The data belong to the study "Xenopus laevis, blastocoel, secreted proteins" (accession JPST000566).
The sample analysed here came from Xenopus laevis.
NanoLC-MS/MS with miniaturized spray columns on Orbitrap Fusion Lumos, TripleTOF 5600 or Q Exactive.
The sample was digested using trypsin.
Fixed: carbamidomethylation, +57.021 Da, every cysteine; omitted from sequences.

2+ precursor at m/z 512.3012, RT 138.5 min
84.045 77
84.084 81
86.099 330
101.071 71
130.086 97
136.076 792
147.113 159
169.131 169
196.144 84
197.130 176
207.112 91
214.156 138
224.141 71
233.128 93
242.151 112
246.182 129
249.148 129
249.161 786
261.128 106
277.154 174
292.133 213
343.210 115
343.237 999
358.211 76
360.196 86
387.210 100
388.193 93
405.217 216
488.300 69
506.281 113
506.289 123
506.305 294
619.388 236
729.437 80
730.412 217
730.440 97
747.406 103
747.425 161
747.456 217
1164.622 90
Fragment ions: 147.113 y1 | 246.182 y2 | 343.237 y3 | 506.305 y4 | 619.388 y5 | 747.425 y6 | 277.154 b2 | 405.217 b3 | 130.086 y1-NH3 | 730.412 y6-NH3 | 387.210 b3-H2O | 388.193 b3-NH3 | 249.161 a2 | 169.131 PV-CO internal | 197.130 PV internal | 214.156 QI-CO internal | 233.128 YP-CO internal | 242.151 QI internal | 261.128 YP internal | 292.133 YQ internal | 360.196 YPV internal | 84.045 immonium Q-NH3 | 84.084 immonium K-NH3 | 86.099 immonium L/I | 101.071 immonium Q | 136.076 immonium Y
Potential peptides:
#1 LYQIYPVK	confident, 99%
Modifications: none; Molecular formula: C51H78N10O12; Matched intensity: 81%; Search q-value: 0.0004; Neutral mass: 1022.588 Da; Stretches of unproven order: L1-Y2